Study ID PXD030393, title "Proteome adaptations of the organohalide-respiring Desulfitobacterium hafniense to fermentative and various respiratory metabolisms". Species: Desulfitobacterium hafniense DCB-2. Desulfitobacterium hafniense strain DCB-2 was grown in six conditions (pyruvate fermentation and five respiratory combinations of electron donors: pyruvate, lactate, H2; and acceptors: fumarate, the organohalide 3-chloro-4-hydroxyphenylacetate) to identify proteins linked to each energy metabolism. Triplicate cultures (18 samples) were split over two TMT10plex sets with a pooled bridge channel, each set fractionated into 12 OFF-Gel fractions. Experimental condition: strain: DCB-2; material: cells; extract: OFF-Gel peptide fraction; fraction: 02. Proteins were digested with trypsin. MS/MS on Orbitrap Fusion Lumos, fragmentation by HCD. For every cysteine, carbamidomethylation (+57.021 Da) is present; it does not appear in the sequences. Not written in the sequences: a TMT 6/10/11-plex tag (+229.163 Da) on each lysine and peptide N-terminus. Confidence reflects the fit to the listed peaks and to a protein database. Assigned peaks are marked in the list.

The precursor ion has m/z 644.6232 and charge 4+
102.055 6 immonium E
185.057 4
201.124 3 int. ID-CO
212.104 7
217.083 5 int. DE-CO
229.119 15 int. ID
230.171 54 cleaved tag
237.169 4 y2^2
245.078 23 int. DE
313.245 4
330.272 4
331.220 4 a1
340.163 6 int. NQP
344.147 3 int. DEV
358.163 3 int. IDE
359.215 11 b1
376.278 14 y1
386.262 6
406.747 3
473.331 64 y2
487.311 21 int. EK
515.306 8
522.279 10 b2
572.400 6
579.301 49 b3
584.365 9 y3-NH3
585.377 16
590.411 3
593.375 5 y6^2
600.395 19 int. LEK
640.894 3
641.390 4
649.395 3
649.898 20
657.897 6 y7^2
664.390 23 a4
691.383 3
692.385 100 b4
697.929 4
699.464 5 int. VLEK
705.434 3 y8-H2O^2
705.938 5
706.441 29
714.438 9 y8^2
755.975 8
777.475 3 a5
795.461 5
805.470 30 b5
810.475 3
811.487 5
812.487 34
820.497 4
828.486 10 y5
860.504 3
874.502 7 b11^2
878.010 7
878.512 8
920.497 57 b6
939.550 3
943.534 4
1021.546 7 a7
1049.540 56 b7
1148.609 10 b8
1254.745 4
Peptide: EYGLIDEVLEKP[+15.9949]NQPK
Estimated confidence: speculative, 30%
Runners-up: something else (fair, 70%)
Neutral mass: 2574.464 Da